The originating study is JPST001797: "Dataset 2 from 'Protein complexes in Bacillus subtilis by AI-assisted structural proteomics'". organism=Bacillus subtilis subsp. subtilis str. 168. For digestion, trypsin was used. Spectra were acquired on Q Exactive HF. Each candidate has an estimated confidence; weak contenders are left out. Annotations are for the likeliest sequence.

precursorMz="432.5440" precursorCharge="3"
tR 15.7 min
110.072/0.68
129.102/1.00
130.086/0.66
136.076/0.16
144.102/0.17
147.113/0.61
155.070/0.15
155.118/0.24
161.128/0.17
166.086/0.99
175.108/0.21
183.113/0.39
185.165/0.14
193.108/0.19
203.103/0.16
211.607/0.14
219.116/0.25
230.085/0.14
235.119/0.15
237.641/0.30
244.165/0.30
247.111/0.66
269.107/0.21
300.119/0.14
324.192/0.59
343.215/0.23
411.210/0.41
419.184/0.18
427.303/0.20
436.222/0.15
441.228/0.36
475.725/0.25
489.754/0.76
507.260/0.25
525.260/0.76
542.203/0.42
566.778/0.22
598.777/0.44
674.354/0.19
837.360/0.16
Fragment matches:
* 110.072 = Imm-H
* 129.102 = y1-H2O
* 130.086 = y1-NH3
* 147.113 = y1
* 175.108 = a2
* 203.103 = b2
* 300.119 = b3-H2O
* 441.228 = y8++
* 489.754 = y9++
Top candidate: TTDPHDTPNVAK
Confidence: probable
Formula: C54H86N16O21 | Precursor error: -4.0 ppm | Bonds covered: 4 of 11 | Source protein: Cell division protein FtsX (ftsX, O34876) | Residues: 129-140 | Neutral mass: 1294.610 Da | Residues whose order the peaks leave open: H5-A11